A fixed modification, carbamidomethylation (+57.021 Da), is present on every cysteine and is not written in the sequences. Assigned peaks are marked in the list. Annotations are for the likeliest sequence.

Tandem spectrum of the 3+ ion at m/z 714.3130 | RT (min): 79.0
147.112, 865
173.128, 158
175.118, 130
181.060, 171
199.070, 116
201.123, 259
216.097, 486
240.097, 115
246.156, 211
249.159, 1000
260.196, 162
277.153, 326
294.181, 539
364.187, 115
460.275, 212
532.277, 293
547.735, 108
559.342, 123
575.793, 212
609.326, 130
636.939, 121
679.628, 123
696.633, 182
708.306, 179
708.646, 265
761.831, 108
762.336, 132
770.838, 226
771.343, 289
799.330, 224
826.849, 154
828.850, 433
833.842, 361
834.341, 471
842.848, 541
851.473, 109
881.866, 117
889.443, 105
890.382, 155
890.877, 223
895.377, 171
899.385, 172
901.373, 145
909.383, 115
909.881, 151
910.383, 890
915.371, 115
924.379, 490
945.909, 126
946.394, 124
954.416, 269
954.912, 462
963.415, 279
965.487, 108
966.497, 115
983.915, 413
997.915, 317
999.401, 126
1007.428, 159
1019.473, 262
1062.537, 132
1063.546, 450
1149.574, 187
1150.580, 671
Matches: no confident match
Observed mass: 2139.917 Da

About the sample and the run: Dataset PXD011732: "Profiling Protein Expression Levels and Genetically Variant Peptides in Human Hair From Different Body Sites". Sample organism: Homo sapiens. Protein cleavage by trypsin. The measurements used Q Exactive as the mass spectrometer and HCD for fragmentation.